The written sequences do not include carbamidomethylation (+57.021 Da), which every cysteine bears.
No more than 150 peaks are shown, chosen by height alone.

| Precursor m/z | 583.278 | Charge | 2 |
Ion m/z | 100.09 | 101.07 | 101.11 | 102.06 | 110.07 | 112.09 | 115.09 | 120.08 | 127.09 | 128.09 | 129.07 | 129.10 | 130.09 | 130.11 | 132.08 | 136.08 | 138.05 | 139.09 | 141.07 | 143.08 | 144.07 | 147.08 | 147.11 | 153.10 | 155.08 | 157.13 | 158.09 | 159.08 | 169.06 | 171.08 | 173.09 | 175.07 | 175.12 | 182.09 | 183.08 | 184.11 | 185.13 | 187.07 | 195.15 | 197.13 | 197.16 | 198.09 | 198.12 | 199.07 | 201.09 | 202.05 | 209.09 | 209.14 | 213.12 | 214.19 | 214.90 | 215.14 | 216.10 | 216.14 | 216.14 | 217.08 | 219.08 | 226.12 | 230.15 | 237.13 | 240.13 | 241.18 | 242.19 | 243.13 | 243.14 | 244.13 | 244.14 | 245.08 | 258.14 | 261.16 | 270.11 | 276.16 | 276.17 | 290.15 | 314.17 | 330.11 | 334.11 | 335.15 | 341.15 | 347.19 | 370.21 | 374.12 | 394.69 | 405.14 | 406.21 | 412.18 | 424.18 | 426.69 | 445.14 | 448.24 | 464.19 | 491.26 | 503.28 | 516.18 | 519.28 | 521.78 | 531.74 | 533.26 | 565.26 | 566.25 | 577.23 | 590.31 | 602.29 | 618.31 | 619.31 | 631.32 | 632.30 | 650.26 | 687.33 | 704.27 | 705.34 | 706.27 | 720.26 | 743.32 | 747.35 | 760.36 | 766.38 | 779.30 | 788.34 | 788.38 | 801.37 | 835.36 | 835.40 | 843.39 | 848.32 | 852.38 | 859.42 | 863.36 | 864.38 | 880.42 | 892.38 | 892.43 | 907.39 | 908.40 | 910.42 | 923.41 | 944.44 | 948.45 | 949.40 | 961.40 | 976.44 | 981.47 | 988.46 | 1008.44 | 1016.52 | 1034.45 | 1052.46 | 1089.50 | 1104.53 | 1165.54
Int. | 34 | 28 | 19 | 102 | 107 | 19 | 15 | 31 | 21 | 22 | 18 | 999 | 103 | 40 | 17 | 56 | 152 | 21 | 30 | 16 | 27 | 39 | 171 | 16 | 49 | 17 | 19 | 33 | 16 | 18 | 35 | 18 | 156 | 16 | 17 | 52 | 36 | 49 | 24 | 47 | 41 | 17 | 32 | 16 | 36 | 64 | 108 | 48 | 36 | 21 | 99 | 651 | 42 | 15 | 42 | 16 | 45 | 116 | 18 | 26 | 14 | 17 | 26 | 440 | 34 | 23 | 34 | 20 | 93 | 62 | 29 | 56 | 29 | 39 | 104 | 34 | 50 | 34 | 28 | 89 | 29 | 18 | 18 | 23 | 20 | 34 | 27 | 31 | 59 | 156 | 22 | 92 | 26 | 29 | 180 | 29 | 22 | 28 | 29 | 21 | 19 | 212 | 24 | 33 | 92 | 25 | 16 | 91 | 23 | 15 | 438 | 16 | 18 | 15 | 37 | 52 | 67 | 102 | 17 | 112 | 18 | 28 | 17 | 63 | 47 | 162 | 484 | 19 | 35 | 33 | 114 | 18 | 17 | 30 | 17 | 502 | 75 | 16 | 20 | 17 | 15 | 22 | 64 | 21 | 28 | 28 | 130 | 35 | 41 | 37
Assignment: LEAM(ox)DAATAEK (fairly confident, 90%)
Modified residues: oxidation on M4
Explained intensity: 61%
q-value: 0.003
Precursor neutral mass: 1164.541 Da
Stretches of unproven order: none
Labelled peaks:
101.11 K immonium
102.06 E immonium
115.09 AA-CO internal
129.10 y1-H2O+
130.09 y1-NH3+
130.11 y1-H2O+ 13C
143.08 AA internal
147.11 y1+
155.08 AT-H2O internal
159.08 DA-CO internal
173.09 AT internal
183.08 EA-H2O internal
187.07 DA internal
201.09 EA internal
215.14 a2+
216.14 a2+ 13C
219.08 AM(ox) internal
226.12 AAT-H2O internal
243.13 b2+
244.13 AAT internal
244.14 b2+ 13C
258.14 y2-H2O+
276.16 y2+
314.17 b3+
334.11 AM(ox)D internal
347.19 y3+
394.69 y8-CH4SO++
405.14 AM(ox)DA internal
426.69 y8++
448.24 y4+
519.28 y5+
590.31 y6+
687.33 y7-H2O+
705.34 y7+
788.38 y8-CH4SO+
852.38 y8+
859.42 y9-CH4SO+
923.41 y9+
988.46 y10-CH4SO+
1034.45 y10-H2O+
1052.46 y10+
1165.54 p+

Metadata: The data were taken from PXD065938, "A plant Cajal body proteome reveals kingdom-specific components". Organism(s): Nicotiana benthamiana. The sample: material: leaf; extract: streptavidin-enriched biotinylated proteins; treatment: biotin labelling; method: Q Exactive HF, top7; pooled peak list. Proteolysis: trypsin. These are deconvoluted peaks, so an ion of higher charge, the precursor included, can appear at its 1+ m/z.